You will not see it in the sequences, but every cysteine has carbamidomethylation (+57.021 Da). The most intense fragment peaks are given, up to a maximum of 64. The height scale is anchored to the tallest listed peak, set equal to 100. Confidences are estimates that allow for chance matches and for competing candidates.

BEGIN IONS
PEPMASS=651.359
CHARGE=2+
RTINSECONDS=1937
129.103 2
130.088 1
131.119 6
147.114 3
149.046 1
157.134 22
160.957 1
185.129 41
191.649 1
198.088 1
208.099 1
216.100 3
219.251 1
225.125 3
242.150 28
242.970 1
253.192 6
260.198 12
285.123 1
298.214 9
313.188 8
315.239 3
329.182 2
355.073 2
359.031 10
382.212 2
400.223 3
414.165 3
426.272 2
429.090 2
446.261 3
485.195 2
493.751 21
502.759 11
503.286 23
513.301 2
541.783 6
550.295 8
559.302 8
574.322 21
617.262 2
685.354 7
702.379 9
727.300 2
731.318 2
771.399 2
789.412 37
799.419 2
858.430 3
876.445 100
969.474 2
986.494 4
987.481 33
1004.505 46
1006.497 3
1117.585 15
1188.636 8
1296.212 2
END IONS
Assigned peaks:
129.103: y1-H2O
130.088: y1-NH3
147.114: y1
157.134: a2
185.129: b2
198.088: int QS-H2O
216.100: int QS
242.150: int IQ
260.198: y2
298.214: b3
313.188: int AIQ
329.182: int IQS
400.223: int AIQS
426.272: b4
446.261: y4
493.751: y10-H2O^2
502.759: y10^2
503.286: y5
513.301: b5
550.295: y11-H2O^2
559.302: y11^2
574.322: y6
685.354: y7-NH3
702.379: y7
771.399: y8-H2O
789.412: y8
858.430: y9-H2O
876.445: y9
986.494: y10-H2O
987.481: y10-NH3
1004.505: y10
1117.585: y11
1188.636: y12
Top candidate: LAIQSSQAGGELK
Assignment confidence: 0.99
Modifications: none
Chemical formula: C55H96N16O20
Calculated mass: 1300.6987 Da
Bond coverage: 11 of 12
Protein: Host cell factor 1 (HCFC1, P51610)
Observed mass: 1300.703 Da

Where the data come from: Sample source (organism): Homo sapiens. MS/MS fragmentation: HCD.